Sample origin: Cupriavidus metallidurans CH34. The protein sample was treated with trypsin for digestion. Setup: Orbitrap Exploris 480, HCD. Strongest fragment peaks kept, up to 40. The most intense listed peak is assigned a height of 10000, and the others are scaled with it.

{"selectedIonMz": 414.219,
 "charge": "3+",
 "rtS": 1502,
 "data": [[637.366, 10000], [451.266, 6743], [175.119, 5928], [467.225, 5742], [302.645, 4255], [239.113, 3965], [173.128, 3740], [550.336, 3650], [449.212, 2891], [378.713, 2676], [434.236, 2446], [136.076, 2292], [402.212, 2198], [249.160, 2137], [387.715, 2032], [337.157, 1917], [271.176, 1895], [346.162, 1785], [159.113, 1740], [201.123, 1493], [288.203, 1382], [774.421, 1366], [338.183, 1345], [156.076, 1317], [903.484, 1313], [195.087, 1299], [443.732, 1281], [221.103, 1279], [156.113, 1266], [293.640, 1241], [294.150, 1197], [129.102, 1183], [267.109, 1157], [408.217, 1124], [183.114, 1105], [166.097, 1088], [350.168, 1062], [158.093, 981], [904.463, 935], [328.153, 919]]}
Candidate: HTVEHSVYIR, 99%
Mods: none; Bonds covered: 8 of 9; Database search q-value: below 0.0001; Protein: Acetyltransferase, GNAT family (Rmet_5068, Q1LD46); Position in protein: 70-79; Organism: Cupriavidus metallidurans; Observed mass: 1239.635 Da
Assigned peaks: 136.076 is imm(Y); 158.093 is y1-NH3; 173.128 is int TV-CO; 175.119 is y1; 183.114 is int TV-H2O; 201.123 is int TV; 221.103 is b2-H2O; 239.113 is b2; 267.109 is int EH; 271.176 is y2-NH3; 288.203 is y2; 293.640 is b5-H2O^2+; 302.645 is b5^2+; 337.157 is b6-H2O^2+; 338.183 is b3; 346.162 is b6^2+; 350.168 is int SVY; 378.713 is y6-H2O^2+; 387.715 is y6^2+; 408.217 is p-H2O^3+; 434.236 is y3-NH3; 449.212 is b4-H2O; 451.266 is y3; 467.225 is b4; 550.336 is y4; 637.366 is y5; 774.421 is y6